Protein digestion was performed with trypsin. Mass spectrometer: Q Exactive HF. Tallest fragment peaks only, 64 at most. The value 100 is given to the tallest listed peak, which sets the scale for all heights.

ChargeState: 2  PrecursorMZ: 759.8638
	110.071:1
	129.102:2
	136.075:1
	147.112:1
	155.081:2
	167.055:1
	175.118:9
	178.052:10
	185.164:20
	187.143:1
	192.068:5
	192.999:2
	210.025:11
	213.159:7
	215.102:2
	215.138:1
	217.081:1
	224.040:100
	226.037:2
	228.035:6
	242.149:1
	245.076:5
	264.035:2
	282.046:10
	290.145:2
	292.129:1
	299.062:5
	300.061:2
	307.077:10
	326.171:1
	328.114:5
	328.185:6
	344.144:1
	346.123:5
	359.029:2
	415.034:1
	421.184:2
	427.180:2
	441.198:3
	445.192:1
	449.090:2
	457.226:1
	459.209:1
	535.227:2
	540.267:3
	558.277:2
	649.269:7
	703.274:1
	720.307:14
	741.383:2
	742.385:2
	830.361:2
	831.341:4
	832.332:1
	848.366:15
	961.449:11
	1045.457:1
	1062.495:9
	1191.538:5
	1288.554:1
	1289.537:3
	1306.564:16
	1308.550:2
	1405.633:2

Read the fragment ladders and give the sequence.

The precursor ion at m/z 759.8638 carries charge 2+, so its neutral mass is 1517.713 Da.

y ladder, read from the C-terminal end, beginning with water plus a proton (19.018):
y1 175.118: +156.100 = R
y2 290.145: +115.027 = D
y3 421.184: +131.039 = M
y4 535.227: +114.043 = N
y5 649.269: +114.042 = N
y6 720.307: +71.038 = A
y7 848.366: +128.059 = Q
y8 961.449: +113.083 = L/I
y9 1062.495: +101.046 = T
y10 1191.538: +129.043 = E
y11 1306.564: +115.026 = D
y12 1405.633: +99.069 = V
Between the last y ion and the whole peptide (MH+): 113.09 = L/I

b series (read from the N-terminus; start 1.007, a proton):
b2 213.159: +212.152 = maybe L/I + V; order not shown
b3 328.185: +115.026 = D
b4 457.226: +129.041 = E
b5 558.277: +101.051 = T

Answer: the peptide is IVDETLQANNMDR, with calculated mass 1517.714 Da. The masses do not tell L from I, so that choice is not read from the ladders.

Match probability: 99%
Identified fragments:
ion	m/z
y1	175.12
y2	290.15
y3	421.18
y4	535.23
y5	649.27
y6	720.31
y7	848.37
y8	961.45
y9	1062.50
y10	1191.54
y11	1306.56
y12	1405.63
b2	213.16
b3	328.19
b4	457.23
b5	558.28
y6-17	703.27
y7-18	830.36
y7-17	831.34
y11-18	1288.55
y11-17	1289.54
b5-18	540.27
a2	185.16
internal-DET-18	328.11
internal-VDE	344.14
internal-DET	346.12
internal-VDET	445.19
internal-DETL	459.21